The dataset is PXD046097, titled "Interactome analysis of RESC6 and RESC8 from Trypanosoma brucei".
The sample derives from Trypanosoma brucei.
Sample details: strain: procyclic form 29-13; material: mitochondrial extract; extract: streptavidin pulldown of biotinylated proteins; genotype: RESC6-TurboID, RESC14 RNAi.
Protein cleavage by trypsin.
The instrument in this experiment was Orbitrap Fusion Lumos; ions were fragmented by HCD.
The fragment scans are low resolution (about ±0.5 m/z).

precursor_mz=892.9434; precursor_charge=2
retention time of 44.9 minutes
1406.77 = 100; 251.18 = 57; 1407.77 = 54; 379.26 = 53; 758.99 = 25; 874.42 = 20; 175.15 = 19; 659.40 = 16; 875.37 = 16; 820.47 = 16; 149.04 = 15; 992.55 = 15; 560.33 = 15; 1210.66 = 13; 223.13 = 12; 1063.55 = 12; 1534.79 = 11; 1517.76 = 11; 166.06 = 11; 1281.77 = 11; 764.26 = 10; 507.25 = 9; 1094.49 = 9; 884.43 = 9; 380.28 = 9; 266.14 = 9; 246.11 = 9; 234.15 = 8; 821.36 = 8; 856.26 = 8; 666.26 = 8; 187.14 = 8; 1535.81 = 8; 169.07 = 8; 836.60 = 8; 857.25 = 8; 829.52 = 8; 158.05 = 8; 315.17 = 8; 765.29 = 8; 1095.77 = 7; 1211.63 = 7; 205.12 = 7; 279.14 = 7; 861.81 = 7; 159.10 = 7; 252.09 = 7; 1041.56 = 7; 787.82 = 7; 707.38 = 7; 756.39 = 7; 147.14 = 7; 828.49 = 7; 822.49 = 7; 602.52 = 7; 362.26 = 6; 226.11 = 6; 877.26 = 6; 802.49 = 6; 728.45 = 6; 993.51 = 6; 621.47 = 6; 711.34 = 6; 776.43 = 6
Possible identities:
1. IHQPVFAGDLAEATC(+57.02)R, confident
Theoretical neutral mass: 1783.8676 Da; Precursor error: +2.6 ppm; Matched intensity: 60%; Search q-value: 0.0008; From protein: Uncharacterized protein (Tb09.244.2620, Q38CX2); Organism: Trypanosoma brucei; Residues the ladder does not order: P4-V5, G8-D9, A11-E12, A13-C15
Annotated peaks:
y1-NH3 158.05
y1 175.15
a2 223.13
b2-NH3 234.15
b2 251.18
b3-NH3 362.26
b3 379.26
b3 iso1 380.28
y4 507.25
y6 707.38
y14-H2O++ 758.99
b7-NH3 776.43
y7-H2O 802.49
y7 820.47
y7 iso1 821.36
y15++ 836.60
y9 992.55
y9 iso1 993.51
y10 1063.55
y11 1210.66
y11 iso1 1211.63
y13 1406.77
y13 iso1 1407.77
y14-NH3 1517.76
y14 1534.79
y14 iso1 1535.81